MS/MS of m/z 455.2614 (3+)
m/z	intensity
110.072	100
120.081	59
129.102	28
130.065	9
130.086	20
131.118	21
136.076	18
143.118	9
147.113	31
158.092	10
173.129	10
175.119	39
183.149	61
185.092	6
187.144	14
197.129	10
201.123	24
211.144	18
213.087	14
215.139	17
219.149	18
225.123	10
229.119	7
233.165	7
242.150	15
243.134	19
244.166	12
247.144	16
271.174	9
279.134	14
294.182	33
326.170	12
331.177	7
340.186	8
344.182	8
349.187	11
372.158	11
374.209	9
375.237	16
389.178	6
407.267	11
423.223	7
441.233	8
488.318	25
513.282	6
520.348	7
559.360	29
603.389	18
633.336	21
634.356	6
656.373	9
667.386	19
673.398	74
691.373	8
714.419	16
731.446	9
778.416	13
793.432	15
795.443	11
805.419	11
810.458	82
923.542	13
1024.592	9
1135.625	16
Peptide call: PLETLHNALSLR
Estimated confidence: high
PTMs: none
Chemical formula: C60H102N18O18
Calculated mass: 1362.7619 Da
Mass error: +0.3 ppm
Share of listed intensity explained: 57%
Bonds covered: 9 of 11
Precursor neutral mass: 1362.762 Da
Residues whose order the peaks leave open: P1-L2, S10-L11
Fragment ions: 110.072 imm(H); 158.092 y1-NH3+; 173.129 internal LS-CO; 175.119 y1+; 183.149 a2+; 187.144 internal TL-CO; 197.129 internal TL-H2O; 201.123 internal LS; 211.144 b2+; 215.139 internal TL; 225.123 internal LE-H2O; 243.134 internal LE; 271.174 y2-NH3+; 326.170 internal LET-H2O; 340.186 b3+; 344.182 internal LET; 375.237 y3+; 423.223 b4-H2O+; 441.233 b4+; 488.318 y4+; 559.360 y5+; 656.373 y6-NH3+; 673.398 y6+; 691.373 b6+; 793.432 y7-NH3+; 805.419 b7+; 810.458 y7+; 923.542 y8+; 1024.592 y9+; 1135.625 y10-H2O+

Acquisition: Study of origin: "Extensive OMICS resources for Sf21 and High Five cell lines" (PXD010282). Organisms in this study: Spodoptera frugiperda and Trichoplusia ni. Experimental condition: strain: Sf21; material: cells; extract: tryptic peptides, high pH reversed-phase prefractionated; method: MaxQuant Andromeda peak list, HCD FTMS. enzyme=trypsin. Note that fragments of known charge are reported as if singly charged.